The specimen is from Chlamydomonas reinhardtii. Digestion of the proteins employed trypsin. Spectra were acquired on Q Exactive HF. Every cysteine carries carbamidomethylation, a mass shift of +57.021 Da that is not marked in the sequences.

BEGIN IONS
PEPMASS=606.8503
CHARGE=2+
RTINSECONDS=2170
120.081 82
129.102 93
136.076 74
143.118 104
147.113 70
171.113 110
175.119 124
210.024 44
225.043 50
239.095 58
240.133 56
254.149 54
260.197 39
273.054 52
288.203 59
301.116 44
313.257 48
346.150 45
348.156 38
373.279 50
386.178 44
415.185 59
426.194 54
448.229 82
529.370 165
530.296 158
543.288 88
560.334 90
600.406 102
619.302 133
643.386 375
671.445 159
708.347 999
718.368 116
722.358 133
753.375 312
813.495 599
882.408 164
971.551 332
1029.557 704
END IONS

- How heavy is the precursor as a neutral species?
  Mass (neutral) 1211.686 Da, computed as (m/z − 1.00728) × 2.

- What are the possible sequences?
  GLAGGDAAAGVLLK - confident, 99%

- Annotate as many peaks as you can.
  147.113	y1+
260.197	y2+
373.279	y3+
529.370	y5+
600.406	y6+
671.445	y7+
971.551	y11+
171.113	b2+
129.102	y1-H2O+
143.118	a2+